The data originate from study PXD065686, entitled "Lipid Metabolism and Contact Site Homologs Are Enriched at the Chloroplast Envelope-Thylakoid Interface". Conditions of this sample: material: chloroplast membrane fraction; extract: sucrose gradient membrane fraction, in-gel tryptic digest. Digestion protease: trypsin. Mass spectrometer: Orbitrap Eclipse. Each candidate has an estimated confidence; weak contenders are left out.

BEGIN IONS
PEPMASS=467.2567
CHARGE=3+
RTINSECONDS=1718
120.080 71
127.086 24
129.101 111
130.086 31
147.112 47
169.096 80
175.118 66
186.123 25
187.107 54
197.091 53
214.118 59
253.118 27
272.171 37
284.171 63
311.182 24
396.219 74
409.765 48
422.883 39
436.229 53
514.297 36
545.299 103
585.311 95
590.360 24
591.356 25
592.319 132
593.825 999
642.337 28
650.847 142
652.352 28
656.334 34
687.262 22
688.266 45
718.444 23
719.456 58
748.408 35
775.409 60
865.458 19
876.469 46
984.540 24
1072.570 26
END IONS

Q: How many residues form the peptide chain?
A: Its length is 13 residues.

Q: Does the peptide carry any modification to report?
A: No, none.

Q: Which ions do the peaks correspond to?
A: 175.118 = y1; 436.229 = y3; 592.319 = y5; 748.408 = y7; 876.469 = y8; 545.299 = y10^2+; 593.825 = y11^2+; 396.219 = y11^3+; 650.847 = y12^2+; 214.118 = b2; 652.352 = b6; 865.458 = b9; 1072.570 = y10-NH3; 585.311 = y11-NH3^2+; 642.337 = y12-NH3^2+; 197.091 = b2-NH3; 186.123 = a2; 311.182 = int(PGR); 120.080 = imm. F

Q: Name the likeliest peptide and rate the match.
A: VNPGRQGVGVNFR
Conf.: near certain
Not ruled out: none close